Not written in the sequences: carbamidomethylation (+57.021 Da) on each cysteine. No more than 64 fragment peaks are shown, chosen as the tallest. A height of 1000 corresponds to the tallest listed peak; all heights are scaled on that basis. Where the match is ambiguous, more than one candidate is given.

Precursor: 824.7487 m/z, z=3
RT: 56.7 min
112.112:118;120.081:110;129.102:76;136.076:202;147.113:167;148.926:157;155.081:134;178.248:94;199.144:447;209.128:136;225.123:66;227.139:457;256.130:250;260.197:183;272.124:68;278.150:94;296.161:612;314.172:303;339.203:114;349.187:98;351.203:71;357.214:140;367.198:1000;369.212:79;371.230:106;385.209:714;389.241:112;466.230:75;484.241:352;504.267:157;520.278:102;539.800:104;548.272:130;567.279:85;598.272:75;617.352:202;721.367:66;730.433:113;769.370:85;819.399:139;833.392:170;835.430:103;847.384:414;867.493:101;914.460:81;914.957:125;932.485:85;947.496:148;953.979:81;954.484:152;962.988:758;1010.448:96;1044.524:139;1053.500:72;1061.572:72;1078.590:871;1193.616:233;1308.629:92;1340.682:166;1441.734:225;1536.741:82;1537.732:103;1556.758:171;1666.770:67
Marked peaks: 147.11: y(1) +K, 260.20: y(2) +I, 389.24: y(3) +E, 504.27: y(4) +D, 617.35: y(5) +L, 730.43: y(6) +I, 867.49: y(7) +H, 1078.59: y(9) +PN, 539.80: y(9)^2+, 1193.62: y(10) +D, 1340.68: y(11) +F, 1441.73: y(12) +T, 721.37: y(12)^2+, 1556.76: y(13) +D, 835.43: y(14)^2+ +L, 914.46: y(16)^2+ +GT, 962.99: y(17)^2+ +P, 1044.52: y(18)^2+ +Y, 227.14: b(2) +(+26)-IS, 314.17: b(3) +S, 385.21: b(4) +A, 548.27: b(5) +Y, 129.10: y(1)-H2O, 371.23: y(3)-H2O, 1061.57: y(9)-NH3, 953.98: y(17)-H2O^2+, 954.48: y(17)-NH3^2+, 209.13: b(2)-H2O, 296.16: b(3)-H2O, 367.20: b(4)-H2O, 112.11: a(1), 199.14: a(2), 357.21: a(4), 520.28: a(5), 155.08: int PG, 256.13: int PGT, 369.21: int PGTL, 484.24: int PGTLD, 120.08: immonium F, 136.08: immonium Y, 914.96: y(16)^2+ isotope
Proposed sequence: (+26)-ISSAYPGTLDTFDPNHILDEIK
Probability correct: 90%
Other candidates: n/a
PTMs: an acetaldehyde adduct on the N-terminus; Error: +0.9 ppm; Bond coverage: 18 of 21; Measured neutral mass: 2471.224 Da; Order not fixed by the main ion series: I1-S2, G7-T8, P14-N15

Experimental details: Material from Prevotella intermedia ATCC 25611 = DSM 20706 was analysed. The peptides come from proteins digested with trypsin. Spectrometer: Orbitrap Fusion Lumos.